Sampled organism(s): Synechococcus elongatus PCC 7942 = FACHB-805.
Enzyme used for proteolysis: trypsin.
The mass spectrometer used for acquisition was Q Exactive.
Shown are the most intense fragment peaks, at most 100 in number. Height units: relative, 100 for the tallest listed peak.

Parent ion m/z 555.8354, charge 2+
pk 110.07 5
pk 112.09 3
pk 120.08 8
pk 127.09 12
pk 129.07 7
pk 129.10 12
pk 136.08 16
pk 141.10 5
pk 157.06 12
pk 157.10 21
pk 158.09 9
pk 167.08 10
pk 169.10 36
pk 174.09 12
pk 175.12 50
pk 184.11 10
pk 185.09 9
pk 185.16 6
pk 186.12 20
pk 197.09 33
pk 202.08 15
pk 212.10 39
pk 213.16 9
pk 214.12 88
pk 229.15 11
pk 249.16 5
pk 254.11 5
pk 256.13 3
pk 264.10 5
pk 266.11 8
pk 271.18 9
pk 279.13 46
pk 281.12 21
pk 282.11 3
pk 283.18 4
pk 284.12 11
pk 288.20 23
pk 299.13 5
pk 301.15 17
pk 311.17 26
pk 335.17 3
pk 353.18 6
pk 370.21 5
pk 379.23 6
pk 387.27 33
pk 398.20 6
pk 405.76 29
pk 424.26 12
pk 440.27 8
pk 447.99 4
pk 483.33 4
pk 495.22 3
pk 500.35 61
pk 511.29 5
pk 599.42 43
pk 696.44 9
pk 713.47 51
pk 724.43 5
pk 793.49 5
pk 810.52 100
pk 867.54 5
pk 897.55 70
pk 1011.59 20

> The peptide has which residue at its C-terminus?
R = arginine.

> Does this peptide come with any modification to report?
None to report.

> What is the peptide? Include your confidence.
VNSPNVLVLR (prob. 99%)

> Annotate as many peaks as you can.
| m/z | ion |
|---|---|
| 112.09 | imm(R-17) |
| 157.10 | int(SP-28) |
| 158.09 | y(1)-17 |
| 167.08 | int(SP-18) |
| 174.09 | int(NS-28) |
| 175.12 | y(1) |
| 184.11 | int(PN-28) |
| 185.09 | int(SP) |
| 185.16 | int(VL-28) |
| 186.12 | a(2) |
| 197.09 | b(2)-17 |
| 202.08 | int(NS) |
| 212.10 | int(PN) |
| 213.16 | int(VL) |
| 214.12 | b(2) |
| 271.18 | y(2)-17 |
| 281.12 | int(NSP-18) |
| 284.12 | b(3)-17 |
| 288.20 | y(2) |
| 299.13 | int(NSP) |
| 301.15 | b(3) |
| 311.17 | int(PNV) |
| 370.21 | a(4) |
| 387.27 | y(3) |
| 398.20 | b(4) |
| 405.76 | y(7)^2+ |
| 424.26 | int(PNVL) |
| 440.27 | y(8)-18^2+ |
| 483.33 | y(4)-17 |
| 495.22 | b(5)-17 |
| 500.35 | y(4) |
| 599.42 | y(5) |
| 696.44 | y(6)-17 |
| 713.47 | y(6) |
| 793.49 | y(7)-17 |
| 810.52 | y(7) |
| 897.55 | y(8) |
| 1011.59 | y(9) |

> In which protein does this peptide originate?
Glucose-6-phosphate 1-dehydrogenase (zwf, P29686), residues 388 to 397.

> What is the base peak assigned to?
The m/z 810.52 peak is y(7), meaning the last 7 residues (PNVLVLR), charge 1+.

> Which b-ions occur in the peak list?
b2, b3 and b4.

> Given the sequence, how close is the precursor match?
Theoretical m/z = 555.8351, thus error = +0.5 ppm.